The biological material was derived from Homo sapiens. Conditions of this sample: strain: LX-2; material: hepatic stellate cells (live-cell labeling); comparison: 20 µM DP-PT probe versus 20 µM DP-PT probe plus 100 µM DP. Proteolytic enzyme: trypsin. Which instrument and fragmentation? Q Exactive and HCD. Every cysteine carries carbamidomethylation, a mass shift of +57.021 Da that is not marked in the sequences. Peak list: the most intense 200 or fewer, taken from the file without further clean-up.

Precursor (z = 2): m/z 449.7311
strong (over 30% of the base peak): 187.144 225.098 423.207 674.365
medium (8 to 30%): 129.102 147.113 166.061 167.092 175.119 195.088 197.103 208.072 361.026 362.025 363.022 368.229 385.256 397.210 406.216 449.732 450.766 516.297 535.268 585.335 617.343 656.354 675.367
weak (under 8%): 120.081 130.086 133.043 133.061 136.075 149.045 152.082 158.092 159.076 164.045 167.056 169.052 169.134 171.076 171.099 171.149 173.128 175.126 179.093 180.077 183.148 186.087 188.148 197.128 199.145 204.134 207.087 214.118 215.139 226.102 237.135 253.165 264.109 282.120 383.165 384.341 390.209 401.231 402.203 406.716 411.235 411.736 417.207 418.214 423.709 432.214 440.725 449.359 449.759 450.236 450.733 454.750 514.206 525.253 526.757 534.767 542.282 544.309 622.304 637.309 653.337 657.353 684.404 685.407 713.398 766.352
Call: SHGTMPLR, firm
Elemental formula: C37H63N13O11S
Cleavages seen: 6 of 7
Protein's organism: Homo sapiens
Measured neutral mass: 897.448 Da
Fragment annotation:
- y1-17, 158.092
- int GT, 159.076
- int HG-28, 167.092
- y1, 175.119
- int HG, 195.088
- a2, 197.103
- b2-18, 207.087
- b2, 225.098
- b2 isotope, 226.102
- b3-18, 264.109
- b3, 282.120
- y3-17, 368.229
- b4, 383.165
- y3, 385.256
- y7-18^2+, 397.210
- y7^2+, 406.216
- y7^2+ isotope, 406.716
- prec-18^2+, 440.725
- prec^2+, 449.732
- prec^2+ isotope, 450.236
- b5, 514.206
- y4, 516.297
- y5, 617.343
- y6-18, 656.354
- y6-18 isotope, 657.353
- y6, 674.365
- y6 isotope, 675.367